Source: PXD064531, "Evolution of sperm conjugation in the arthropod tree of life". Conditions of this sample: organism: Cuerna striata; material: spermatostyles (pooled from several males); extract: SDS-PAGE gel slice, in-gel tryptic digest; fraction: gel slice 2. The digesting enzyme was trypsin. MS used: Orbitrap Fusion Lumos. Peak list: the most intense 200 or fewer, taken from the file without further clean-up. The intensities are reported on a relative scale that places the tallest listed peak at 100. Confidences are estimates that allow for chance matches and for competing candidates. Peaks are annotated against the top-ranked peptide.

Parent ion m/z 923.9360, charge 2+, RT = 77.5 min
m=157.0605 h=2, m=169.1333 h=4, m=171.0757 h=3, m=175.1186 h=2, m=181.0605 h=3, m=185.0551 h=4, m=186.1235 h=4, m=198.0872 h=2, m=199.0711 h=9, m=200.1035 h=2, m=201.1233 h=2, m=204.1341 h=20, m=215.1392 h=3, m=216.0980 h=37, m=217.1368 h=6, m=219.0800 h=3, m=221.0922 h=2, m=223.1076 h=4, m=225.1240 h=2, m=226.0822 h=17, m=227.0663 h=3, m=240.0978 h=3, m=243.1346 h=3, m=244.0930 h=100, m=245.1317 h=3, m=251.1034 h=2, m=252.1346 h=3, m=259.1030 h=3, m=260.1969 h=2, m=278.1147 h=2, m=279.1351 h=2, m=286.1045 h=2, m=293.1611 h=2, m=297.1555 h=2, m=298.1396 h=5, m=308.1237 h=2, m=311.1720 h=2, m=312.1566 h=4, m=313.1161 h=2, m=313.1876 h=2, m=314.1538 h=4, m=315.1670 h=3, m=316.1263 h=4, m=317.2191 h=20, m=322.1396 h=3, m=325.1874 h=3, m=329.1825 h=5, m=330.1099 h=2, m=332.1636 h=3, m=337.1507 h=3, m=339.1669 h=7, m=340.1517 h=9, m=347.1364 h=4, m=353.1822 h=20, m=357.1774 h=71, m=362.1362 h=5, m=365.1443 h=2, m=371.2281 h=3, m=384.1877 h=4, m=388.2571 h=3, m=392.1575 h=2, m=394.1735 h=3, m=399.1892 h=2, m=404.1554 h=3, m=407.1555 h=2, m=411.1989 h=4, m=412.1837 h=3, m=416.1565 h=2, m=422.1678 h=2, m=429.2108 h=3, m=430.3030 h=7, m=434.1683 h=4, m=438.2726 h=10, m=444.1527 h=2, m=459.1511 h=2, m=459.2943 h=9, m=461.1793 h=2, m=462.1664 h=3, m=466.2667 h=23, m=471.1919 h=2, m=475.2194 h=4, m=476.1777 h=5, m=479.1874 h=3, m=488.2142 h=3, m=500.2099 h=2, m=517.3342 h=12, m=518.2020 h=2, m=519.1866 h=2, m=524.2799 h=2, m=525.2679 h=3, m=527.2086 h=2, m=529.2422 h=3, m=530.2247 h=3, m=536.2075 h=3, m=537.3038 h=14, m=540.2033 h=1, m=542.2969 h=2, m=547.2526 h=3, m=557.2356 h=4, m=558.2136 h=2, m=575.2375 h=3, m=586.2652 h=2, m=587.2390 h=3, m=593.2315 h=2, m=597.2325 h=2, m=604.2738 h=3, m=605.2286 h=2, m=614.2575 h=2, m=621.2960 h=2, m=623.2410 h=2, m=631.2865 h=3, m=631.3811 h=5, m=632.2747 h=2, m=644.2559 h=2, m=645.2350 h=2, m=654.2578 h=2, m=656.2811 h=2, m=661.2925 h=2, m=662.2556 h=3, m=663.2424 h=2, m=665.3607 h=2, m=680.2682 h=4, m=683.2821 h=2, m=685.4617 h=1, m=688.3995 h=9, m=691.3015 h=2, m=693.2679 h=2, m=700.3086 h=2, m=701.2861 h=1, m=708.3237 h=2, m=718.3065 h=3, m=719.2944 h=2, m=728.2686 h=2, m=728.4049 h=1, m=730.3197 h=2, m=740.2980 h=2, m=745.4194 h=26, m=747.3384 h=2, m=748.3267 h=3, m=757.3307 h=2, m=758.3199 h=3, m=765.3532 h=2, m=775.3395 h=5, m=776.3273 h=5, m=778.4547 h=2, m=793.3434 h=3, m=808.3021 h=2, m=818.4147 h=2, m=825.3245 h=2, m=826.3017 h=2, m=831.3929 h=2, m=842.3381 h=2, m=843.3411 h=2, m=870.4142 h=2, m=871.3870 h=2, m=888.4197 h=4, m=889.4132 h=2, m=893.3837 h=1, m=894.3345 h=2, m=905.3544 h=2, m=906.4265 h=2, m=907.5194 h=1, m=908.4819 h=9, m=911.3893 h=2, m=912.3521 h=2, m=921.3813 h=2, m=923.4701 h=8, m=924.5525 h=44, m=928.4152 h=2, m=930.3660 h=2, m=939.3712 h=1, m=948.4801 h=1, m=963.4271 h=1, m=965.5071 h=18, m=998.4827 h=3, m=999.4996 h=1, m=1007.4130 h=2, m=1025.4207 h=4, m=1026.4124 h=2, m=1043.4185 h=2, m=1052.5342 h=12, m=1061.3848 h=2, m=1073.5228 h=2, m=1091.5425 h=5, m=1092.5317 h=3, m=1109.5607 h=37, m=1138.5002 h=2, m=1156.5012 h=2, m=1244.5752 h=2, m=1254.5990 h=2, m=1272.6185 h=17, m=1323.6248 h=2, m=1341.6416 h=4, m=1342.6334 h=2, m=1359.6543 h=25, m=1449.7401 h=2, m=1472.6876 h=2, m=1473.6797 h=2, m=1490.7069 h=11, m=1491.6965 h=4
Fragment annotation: 204.1341 (y2 +GK), 317.2191 (y3 +L), 430.3030 (y4 +L), 517.3342 (y5 +S), 631.3811 (y6 +N), 688.3995 (y7 +G), 745.4194 (y8 +G), 908.4819 (y9 +Y), 965.5071 (y10 +G), 1052.5342 (y11 +S), 1109.5607 (y12 +G), 1272.6185 (y13 +Y), 1359.6543 (y14 +S), 1490.7069 (y15 +M), 244.0930 (b2 +NE), 357.1774 (b3 +I), 488.2142 (b4 +M), 186.1235 (y2-H2O), 948.4801 (y10-NH3), 1091.5425 (y12-H2O), 1092.5317 (y12-NH3), 1341.6416 (y14-H2O), 1472.6876 (y15-H2O), 226.0822 (b2-H2O), 227.0663 (b2-NH3), 339.1669 (b3-H2O), 340.1517 (b3-NH3), 471.1919 (b4-NH3), 557.2356 (b5-H2O), 921.3813 (b9-H2O), 216.0980 (a2), 329.1825 (a3), 201.1233 (internal SL), 215.1392 (internal EI-CO), 217.1368 (internal IM-CO), 219.0800 (internal MS), 221.0922 (internal YG), 223.1076 (internal SY-CO), 225.1240 (internal EI-H2O), 243.1346 (internal EI), 245.1317 (internal IM), 251.1034 (internal SY), 259.1030 (internal GNS), 278.1147 (internal GYG), 297.1555 (internal NSL-H2O), 308.1237 (internal SYG), 314.1538 (internal IMS-H2O), 315.1670 (internal NSL), 316.1263 (internal GGNS), 332.1636 (internal IMS), 365.1443 (internal YGSG), 371.2281 (internal SLLG), 392.1575 (internal YGGN), 1342.6334 (y14-H2O 13C), 1473.6797 (y15-H2O 13C)
Rank 1: NEIMSYGSGYGGNSLLGK
Assignment confidence: 99%
Modifications: none
Theoretical neutral mass: 1845.8567 Da
Error: +0.4 ppm
Share of listed intensity explained: 55%
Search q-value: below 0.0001